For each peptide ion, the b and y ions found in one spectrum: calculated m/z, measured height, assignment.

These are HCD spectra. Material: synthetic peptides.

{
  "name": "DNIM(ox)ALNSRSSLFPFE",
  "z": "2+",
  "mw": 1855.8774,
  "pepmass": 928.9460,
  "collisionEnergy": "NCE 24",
  "ions": {"230.0771": [4, "b2"], "295.1288": [5, "y2"], "343.1612": [4, "b3"], "392.1816": [100, "y3"], "490.1966": [4, "b4"], "539.2500": [21, "y4"], "561.2337": [4, "b5"], "603.2826": [1, "b11^2+"], "659.8246": [2, "b12^2+"], "674.3178": [3, "b6"], "733.3588": [4, "b13^2+"], "781.8852": [5, "b14^2+"], "814.4111": [1, "y14^2+"], "855.4194": [2, "b15^2+"], "982.4993": [1, "y8"], "1031.4939": [1, "b9"], "1069.5312": [3, "y9"], "1183.5742": [5, "y10"], "1205.5579": [2, "b11"], "1296.6583": [2, "y11"], "1318.6420": [11, "b12"], "1367.6954": [3, "y12"], "1465.7104": [22, "b13"]}
}

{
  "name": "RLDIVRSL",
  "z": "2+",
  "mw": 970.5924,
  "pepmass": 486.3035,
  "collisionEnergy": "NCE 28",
  "ions": {"132.1019": [24, "y1"], "219.1339": [22, "y2"], "270.1924": [6, "b2"], "377.2401": [61, "b6^2+"], "385.2194": [89, "b3"], "420.7561": [21, "b7^2+"], "474.3035": [13, "y4"], "498.3035": [26, "b4"], "587.3875": [100, "y5"], "597.3719": [32, "b5"], "702.4145": [34, "y6"], "815.4985": [28, "y7"]}
}

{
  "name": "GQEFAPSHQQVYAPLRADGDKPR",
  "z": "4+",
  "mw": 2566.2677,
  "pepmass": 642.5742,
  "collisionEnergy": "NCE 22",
  "ions": {"186.0873": [37, "b2"], "315.1299": [19, "b3"], "462.1983": [5, "b4"], "533.2354": [9, "b5"], "562.8122": [2, "y10^2+"], "598.3307": [2, "y11^2+"], "605.2860": [5, "b11^2+"], "679.0204": [51, "y18^3+"], "679.8624": [12, "y12^2+"], "702.6995": [40, "y19^3+"], "729.3966": [2, "y13^2+"], "751.7223": [65, "y20^3+"], "794.7365": [100, "y21^3+"]}
}

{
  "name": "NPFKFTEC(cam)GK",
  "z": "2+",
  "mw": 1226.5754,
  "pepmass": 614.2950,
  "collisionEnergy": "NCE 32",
  "ions": {"147.1128": [25, "y1"], "204.1343": [18, "y2"], "212.1030": [15, "b2"], "359.1714": [29, "b3"], "364.1649": [35, "y3"], "435.2129": [10, "y7^2+"], "487.2664": [4, "b4"], "493.2075": [13, "y4"], "508.7471": [21, "y8^2+"], "557.2735": [87, "y9^2+"], "594.2552": [38, "y5"], "634.3348": [6, "b5"], "735.3824": [2, "b6"], "741.3236": [100, "y6"], "864.4250": [2, "b7"], "869.4186": [62, "y7"], "1016.4870": [30, "y8"], "1081.4772": [2, "b9"], "1113.5398": [4, "y9"]}
}

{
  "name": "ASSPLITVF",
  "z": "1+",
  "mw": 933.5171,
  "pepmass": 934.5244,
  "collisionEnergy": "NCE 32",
  "ions": {"246.1084": [4, "b3"], "265.1547": [20, "y2"], "343.1612": [23, "b4"], "456.2453": [100, "b5"], "479.2864": [7, "y4"], "569.3293": [29, "b6"], "670.3770": [20, "b7"], "689.4232": [23, "y6"], "769.4454": [10, "b8"]}
}

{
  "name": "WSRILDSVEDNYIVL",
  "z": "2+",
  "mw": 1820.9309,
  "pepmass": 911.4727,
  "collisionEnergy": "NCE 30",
  "ions": {"231.1703": [30, "y2"], "430.2197": [5, "b3"], "543.3038": [5, "b4"], "543.7825": [6, "b9^2+"], "601.2960": [26, "b10^2+"], "656.3879": [9, "b5"], "658.3175": [50, "b11^2+"], "739.8492": [100, "b12^2+"], "771.4148": [20, "b6"], "796.3912": [4, "b13^2+"], "845.9254": [7, "b14^2+"], "858.4468": [7, "b7"], "957.5153": [20, "b8"], "1086.5579": [12, "b9"], "1201.5848": [22, "b10"], "1315.6277": [41, "b11"], "1478.6910": [35, "b12"], "1591.7751": [21, "b13"]}
}

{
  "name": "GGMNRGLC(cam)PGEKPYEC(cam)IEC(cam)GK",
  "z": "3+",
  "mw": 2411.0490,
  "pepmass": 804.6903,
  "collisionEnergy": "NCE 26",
  "ions": {"147.1128": [9, "y1"], "204.1343": [12, "y2"], "364.1649": [26, "y3"], "493.2075": [9, "y4"], "565.2475": [8, "b11^2+"], "578.2441": [30, "y9^2+"], "606.2916": [5, "y5"], "629.2950": [7, "b12^2+"], "642.2916": [13, "y10^2+"], "677.8214": [16, "b13^2+"], "686.3403": [13, "b7"], "766.3222": [14, "y6"], "783.8500": [11, "y13^2+"], "846.3709": [51, "b8"], "863.8653": [8, "y14^2+"], "895.3648": [13, "y7"], "948.9181": [4, "y16^2+"], "960.4317": [3, "b17^2+"], "1000.4451": [13, "b10"], "1024.9530": [17, "b18^2+"], "1058.4281": [15, "y8"], "1104.9683": [8, "b19^2+"], "1129.4877": [62, "b11"], "1133.4790": [4, "b20^2+"], "1155.4810": [100, "y9"], "1257.5826": [21, "b12"], "1283.5759": [4, "y10"]}
}

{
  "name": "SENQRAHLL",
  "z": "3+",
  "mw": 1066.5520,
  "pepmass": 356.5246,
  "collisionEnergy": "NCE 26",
  "ions": {"132.1019": [15, "y1"], "217.0819": [20, "b2"], "245.1860": [25, "y2"], "305.1952": [3, "y5^2+"], "343.6645": [2, "b6^2+"], "369.2245": [8, "y6^2+"], "382.2449": [5, "y3"], "412.1939": [22, "b7^2+"], "426.2459": [100, "y7^2+"], "453.2820": [3, "y4"], "468.7359": [3, "b8^2+"], "490.7672": [57, "y8^2+"], "609.3831": [4, "y5"], "615.2845": [2, "b5"], "686.3217": [9, "b6"], "823.3806": [7, "b7"]}
}

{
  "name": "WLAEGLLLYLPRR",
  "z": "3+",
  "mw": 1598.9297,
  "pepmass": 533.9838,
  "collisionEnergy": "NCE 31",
  "ions": {"175.1190": [3, "y1"], "300.1707": [6, "b2"], "371.2078": [2, "b3"], "409.2558": [1, "y6^2+"], "428.2728": [2, "y3"], "465.7978": [3, "y7^2+"], "522.3398": [2, "y8^2+"], "550.8506": [18, "y9^2+"], "615.3719": [20, "y10^2+"], "650.8904": [100, "y11^2+"], "704.4202": [2, "y5"], "707.4324": [35, "y12^2+"]}
}

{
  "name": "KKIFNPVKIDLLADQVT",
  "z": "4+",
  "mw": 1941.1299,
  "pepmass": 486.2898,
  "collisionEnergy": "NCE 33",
  "ions": {"120.0655": [100, "y1"], "129.1022": [32, "b2^2+"], "219.1339": [8, "y2"], "257.1972": [5, "b2"], "316.2000": [1, "b5^2+"], "364.7263": [4, "b6^2+"], "370.2813": [7, "b3"], "414.2605": [4, "b7^2+"], "432.9395": [4, "b11^3+"], "470.6342": [4, "b12^3+"], "494.3132": [3, "b13^3+"], "517.3497": [6, "b4"], "532.6555": [10, "b14^3+"], "534.8500": [5, "b9^2+"], "592.3635": [13, "b10^2+"], "631.3926": [14, "b5"], "648.9055": [58, "b11^2+"], "705.4476": [47, "b12^2+"], "740.9661": [27, "b13^2+"], "798.4796": [23, "b14^2+"], "827.5138": [8, "b7"], "862.5089": [8, "b15^2+"], "955.6088": [3, "b8"], "1068.6929": [2, "b9"], "1183.7197": [1, "b10"]}
}

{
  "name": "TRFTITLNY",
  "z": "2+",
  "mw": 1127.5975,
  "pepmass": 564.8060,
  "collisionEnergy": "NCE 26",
  "ions": {"182.0812": [42, "y1"], "258.1561": [3, "b2"], "296.1241": [53, "y2"], "360.7056": [9, "b6^2+"], "405.2245": [2, "b3"], "409.2082": [8, "y3"], "417.2476": [6, "b7^2+"], "506.2722": [7, "b4"], "510.2558": [6, "y4"], "619.3562": [45, "b5"], "720.4039": [67, "b6"], "833.4880": [100, "b7"], "947.5309": [63, "b8"]}
}